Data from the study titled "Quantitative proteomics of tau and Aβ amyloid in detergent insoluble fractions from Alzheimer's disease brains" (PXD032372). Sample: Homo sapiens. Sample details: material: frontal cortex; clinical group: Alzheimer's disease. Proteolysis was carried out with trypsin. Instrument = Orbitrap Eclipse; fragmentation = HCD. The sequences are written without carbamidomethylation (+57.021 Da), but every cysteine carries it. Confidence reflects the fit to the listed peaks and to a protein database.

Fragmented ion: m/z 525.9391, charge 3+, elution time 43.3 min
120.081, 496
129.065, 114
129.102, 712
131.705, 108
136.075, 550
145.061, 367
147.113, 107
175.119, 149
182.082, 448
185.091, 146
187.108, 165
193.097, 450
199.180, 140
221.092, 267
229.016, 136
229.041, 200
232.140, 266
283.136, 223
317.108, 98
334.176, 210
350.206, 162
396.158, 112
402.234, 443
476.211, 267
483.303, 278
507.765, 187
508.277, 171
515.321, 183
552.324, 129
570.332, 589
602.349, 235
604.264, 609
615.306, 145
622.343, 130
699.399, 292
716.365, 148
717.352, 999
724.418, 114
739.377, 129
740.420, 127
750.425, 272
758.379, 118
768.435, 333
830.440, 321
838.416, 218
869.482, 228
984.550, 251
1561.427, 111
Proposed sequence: SGGDFKPTSPSLPASK
How sure: almost certain
Modified residues: none; Formula: C69H110N18O24; Precursor mass error: +0.9 ppm; Share of listed intensity explained: 32%; Bonds covered: 8 of 15; Neutral mass: 1574.795 Da; Stretches of unproven order: S1-G2, G3-D4, F5-K6, P7-S9, P13-S15
Matched peaks:
m/z 147.11: y1
m/z 402.23: y4
m/z 515.32: y5
m/z 602.35: y6
m/z 699.40: y7
m/z 350.21: y7++
m/z 984.55: y10
m/z 716.37: y14++
m/z 145.06: b2
m/z 317.11: b4
m/z 129.10: y1-H2O
m/z 768.44: y8-H2O
m/z 869.48: y9-H2O
m/z 120.08: immonium F
Likely interfering peptide: GYILQEDGR, 2+, precursor 525.76. Ions: y1 175.12, b2 221.09, y2 232.14, b3 334.18, y4 476.21, y5 604.26, y6 717.35, y7 830.44